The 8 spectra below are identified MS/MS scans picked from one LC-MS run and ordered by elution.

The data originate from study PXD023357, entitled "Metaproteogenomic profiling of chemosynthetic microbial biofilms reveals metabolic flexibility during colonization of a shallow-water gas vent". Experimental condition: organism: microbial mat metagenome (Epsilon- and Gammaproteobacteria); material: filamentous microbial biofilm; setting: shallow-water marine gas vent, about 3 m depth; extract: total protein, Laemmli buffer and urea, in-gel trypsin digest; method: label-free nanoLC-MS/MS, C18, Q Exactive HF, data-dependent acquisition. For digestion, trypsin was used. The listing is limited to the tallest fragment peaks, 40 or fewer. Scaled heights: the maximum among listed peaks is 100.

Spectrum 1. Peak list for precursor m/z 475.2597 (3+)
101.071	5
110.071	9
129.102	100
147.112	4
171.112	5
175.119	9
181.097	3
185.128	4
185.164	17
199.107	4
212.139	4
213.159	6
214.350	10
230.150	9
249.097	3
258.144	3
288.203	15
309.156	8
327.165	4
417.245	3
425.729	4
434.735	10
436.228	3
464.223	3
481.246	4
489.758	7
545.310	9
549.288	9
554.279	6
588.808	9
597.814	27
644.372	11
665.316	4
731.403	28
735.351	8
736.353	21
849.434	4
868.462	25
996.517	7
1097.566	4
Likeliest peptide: TKPTQHSVQELR
Match probability: 98%
Close rivals: none found
Error: -0.5 ppm; Bonds covered: 9 of 11
Peak identities: 175.119 y(1); 288.203 y(2); 417.245 y(3); 644.372 y(5); 731.403 y(6); 868.462 y(7); 434.735 y(7)^2; 996.517 y(8); 1097.566 y(9); 549.288 y(9)^2; 597.814 y(10)^2; 230.150 b(2); 425.729 y(7)-H2O^2; 489.758 y(8)-H2O^2; 588.808 y(10)-H2O^2; 212.139 b(2)-H2O; 171.112 PT-CO internal; 181.097 PT-H2O internal; 199.107 PT internal; 309.156 PTQ-H2O internal; 327.165 PTQ internal; 464.223 PTQH internal; 101.071 Imm-Q; 110.071 Imm-H

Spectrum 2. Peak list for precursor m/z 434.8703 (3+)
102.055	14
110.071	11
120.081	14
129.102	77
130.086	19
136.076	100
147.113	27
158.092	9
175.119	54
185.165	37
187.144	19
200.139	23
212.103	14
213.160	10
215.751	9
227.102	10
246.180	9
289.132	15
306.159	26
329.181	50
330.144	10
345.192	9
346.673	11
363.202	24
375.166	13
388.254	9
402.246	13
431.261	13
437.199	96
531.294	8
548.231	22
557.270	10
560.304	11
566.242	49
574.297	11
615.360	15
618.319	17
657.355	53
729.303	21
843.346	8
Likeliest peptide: AKYPNYEMMR
Match probability: 98%
Close rivals: none found
Error: -0.5 ppm; Bonds covered: 8 of 9
Peak identities: 175.119 y(1); 306.159 y(2); 437.199 y(3); 566.242 y(4); 729.303 y(5); 843.346 y(6); 200.139 b(2); 363.202 b(3); 574.297 b(5); 158.092 y(1)-NH3; 289.132 y(2)-NH3; 548.231 y(4)-H2O; 345.192 b(3)-H2O; 557.270 b(5)-NH3; 212.103 PN internal; 375.166 YPN internal; 102.055 Imm-E; 136.076 Imm-Y

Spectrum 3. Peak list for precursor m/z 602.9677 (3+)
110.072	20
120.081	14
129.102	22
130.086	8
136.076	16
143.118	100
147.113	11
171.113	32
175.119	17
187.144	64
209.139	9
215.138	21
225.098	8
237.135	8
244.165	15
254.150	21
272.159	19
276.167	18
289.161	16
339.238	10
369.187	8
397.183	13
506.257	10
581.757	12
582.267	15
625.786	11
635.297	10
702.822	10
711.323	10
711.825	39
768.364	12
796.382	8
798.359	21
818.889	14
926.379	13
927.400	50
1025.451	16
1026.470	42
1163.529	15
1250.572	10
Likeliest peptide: GITIATSHVEYETETR
Match probability: 99%
Close rivals: none found
Error: +0.9 ppm; Bonds covered: 12 of 15
Peak identities: 175.119 y(1); 276.167 y(2); 506.257 y(4); 635.297 y(5); 798.359 y(6); 927.400 y(7); 1026.470 y(8); 1163.529 y(9); 582.267 y(9)^2; 1250.572 y(10); 625.786 y(10)^2; 711.825 y(12)^2; 768.364 y(13)^2; 818.889 y(14)^2; 171.113 b(2); 272.159 b(3); 702.822 y(12)-H2O^2; 254.150 b(3)-H2O; 143.118 a(2); 244.165 a(3); 187.144 IT-CO internal; 209.139 HV-CO internal; 215.138 IT internal; 225.098 SH internal; 237.135 HV internal; 397.183 ATSH internal; 110.072 Imm-H; 136.076 Imm-Y

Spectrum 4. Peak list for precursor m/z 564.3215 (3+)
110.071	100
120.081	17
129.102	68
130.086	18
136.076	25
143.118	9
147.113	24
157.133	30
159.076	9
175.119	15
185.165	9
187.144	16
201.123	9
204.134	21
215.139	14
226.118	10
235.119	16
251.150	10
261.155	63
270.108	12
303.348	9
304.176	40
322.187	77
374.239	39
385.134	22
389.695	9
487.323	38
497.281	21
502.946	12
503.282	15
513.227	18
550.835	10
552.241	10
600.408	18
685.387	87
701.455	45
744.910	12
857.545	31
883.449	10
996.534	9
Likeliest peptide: ALHPGDDKGVTILIGGK
Match probability: 99%
Close rivals: none found
Error: +0.8 ppm; Bonds covered: 11 of 16
Peak identities: 147.113 y(1); 204.134 y(2); 261.155 y(3); 374.239 y(4); 487.323 y(5); 600.408 y(6); 701.455 y(7); 857.545 y(9); 550.835 y(11)^2; 685.387 y(14)^2; 502.946 y(15)^3; 322.187 b(3); 129.102 y(1)-H2O; 130.086 y(1)-NH3; 744.910 y(15)-H2O^2; 304.176 b(3)-H2O; 157.133 a(2); 187.144 TI-CO internal; 201.123 VT internal; 215.139 TI internal; 235.119 HP internal; 251.150 LH internal; 270.108 PGD internal; 385.134 PGDD internal; 513.227 PGDDK internal; 110.071 Imm-H; 503.282 y(15)^3 M+1

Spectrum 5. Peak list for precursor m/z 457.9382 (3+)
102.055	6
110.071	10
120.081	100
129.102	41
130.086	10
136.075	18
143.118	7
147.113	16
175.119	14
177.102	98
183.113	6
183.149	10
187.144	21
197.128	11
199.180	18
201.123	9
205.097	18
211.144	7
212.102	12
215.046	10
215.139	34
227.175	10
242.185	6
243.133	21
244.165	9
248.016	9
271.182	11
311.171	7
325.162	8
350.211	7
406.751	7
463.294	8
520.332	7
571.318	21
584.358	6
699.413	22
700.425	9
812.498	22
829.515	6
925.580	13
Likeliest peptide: GFEIILKNPNVK
Match probability: 99%
Close rivals: none found
Error: +0.4 ppm; Bonds covered: 6 of 11
Peak identities: 147.113 y(1); 571.318 y(5); 699.413 y(6); 350.211 y(6)^2; 812.498 y(7); 406.751 y(7)^2; 925.580 y(8); 463.294 y(8)^2; 584.358 y(10)^2; 205.097 b(2); 129.102 y(1)-H2O; 130.086 y(1)-NH3; 177.102 a(2); 199.180 II-CO internal; 212.102 NP internal; 215.139 EI-CO internal; 227.175 II internal; 242.185 LK internal; 243.133 EI internal; 311.171 PNV internal; 102.055 Imm-E; 120.081 Imm-F

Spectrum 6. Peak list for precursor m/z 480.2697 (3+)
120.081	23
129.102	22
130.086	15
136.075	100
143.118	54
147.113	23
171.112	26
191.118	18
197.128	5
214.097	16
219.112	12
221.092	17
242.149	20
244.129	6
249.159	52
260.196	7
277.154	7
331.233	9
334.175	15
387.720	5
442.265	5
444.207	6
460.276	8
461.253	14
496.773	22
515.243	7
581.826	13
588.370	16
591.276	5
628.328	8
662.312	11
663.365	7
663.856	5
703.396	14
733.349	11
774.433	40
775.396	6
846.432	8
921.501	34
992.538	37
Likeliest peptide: IYGIAFADKEALK
Match probability: 99%
Close rivals: none found
Error: +0.4 ppm; Bonds covered: 11 of 12
Peak identities: 147.113 y(1); 260.196 y(2); 331.233 y(3); 460.276 y(4); 588.370 y(5); 703.396 y(6); 774.433 y(7); 387.720 y(7)^2; 921.501 y(8); 461.253 y(8)^2; 992.538 y(9); 496.773 y(9)^2; 581.826 y(11)^2; 277.154 b(2); 334.175 b(3); 129.102 y(1)-H2O; 130.086 y(1)-NH3; 442.265 y(4)-H2O; 249.159 a(2); 143.118 GI-CO internal; 171.112 GI internal; 191.118 AF-CO internal; 219.112 AF internal; 221.092 YG internal; 242.149 GIA internal; 244.129 DK internal; 444.207 ADKE internal; 120.081 Imm-F; 136.075 Imm-Y

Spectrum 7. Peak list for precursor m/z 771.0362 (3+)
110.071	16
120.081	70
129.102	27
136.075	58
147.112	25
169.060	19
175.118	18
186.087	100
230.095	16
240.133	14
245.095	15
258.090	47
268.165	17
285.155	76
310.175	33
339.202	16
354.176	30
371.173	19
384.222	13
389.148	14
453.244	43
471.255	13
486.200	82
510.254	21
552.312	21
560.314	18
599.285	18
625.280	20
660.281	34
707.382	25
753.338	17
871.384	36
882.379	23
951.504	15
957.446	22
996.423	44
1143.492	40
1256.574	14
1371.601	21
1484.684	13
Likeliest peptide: ANVVSVPC[Carbamidomethyl]LDLFNEQDAEYK
Match probability: 99%
Close rivals: none found
Error: +1.3 ppm; Bonds covered: 16 of 19
Peak identities: 147.112 y(1); 310.175 y(2); 510.254 y(4); 625.280 y(5); 753.338 y(6); 882.379 y(7); 996.423 y(8); 1143.492 y(9); 1256.574 y(10); 1371.601 y(11); 1484.684 y(12); 871.384 y(14)^2; 186.087 b(2); 285.155 b(3); 384.222 b(4); 471.255 b(5); 129.102 y(1)-H2O; 169.060 b(2)-NH3; 453.244 b(5)-H2O; 552.312 b(6)-H2O; 230.095 PC[Carbamidomethyl]-CO internal; 258.090 PC[Carbamidomethyl] internal; 371.173 PC[Carbamidomethyl]L internal; 389.148 C[Carbamidomethyl]LD internal; 486.200 PC[Carbamidomethyl]LD internal; 599.285 PC[Carbamidomethyl]LDL internal; 120.081 Imm-F; 136.075 Imm-Y

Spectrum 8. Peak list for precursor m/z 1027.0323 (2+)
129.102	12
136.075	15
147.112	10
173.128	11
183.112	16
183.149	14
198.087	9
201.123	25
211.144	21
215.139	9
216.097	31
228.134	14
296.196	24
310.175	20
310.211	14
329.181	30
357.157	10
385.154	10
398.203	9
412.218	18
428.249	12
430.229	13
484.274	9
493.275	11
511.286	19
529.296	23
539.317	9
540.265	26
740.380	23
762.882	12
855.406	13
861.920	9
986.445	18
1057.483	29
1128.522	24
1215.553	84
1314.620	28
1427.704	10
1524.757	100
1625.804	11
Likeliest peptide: VTLNTPLVSAAMDTVTEYK
Match probability: 99%
Close rivals: none found
Error: +2.5 ppm; Bonds covered: 14 of 18
Peak identities: 147.112 y(1); 310.175 y(2); 540.265 y(4); 740.380 y(6); 855.406 y(7); 986.445 y(8); 1057.483 y(9); 1128.522 y(10); 1215.553 y(11); 1314.620 y(12); 1427.704 y(13); 1524.757 y(14); 762.882 y(14)^2; 1625.804 y(15); 201.123 b(2); 428.249 b(4); 529.296 b(5); 129.102 y(1)-H2O; 861.920 y(16)-NH3^2; 183.112 b(2)-H2O; 296.196 b(3)-H2O; 511.286 b(5)-H2O; 173.128 a(2); 183.149 PL-CO internal; 198.087 NT-H2O internal; 211.144 PL internal; 215.139 TL internal; 216.097 NT internal; 228.134 LN internal; 310.211 PLV internal; 329.181 TLN internal; 430.229 TLNT internal; 539.317 PLVSAA internal; 136.075 Imm-Y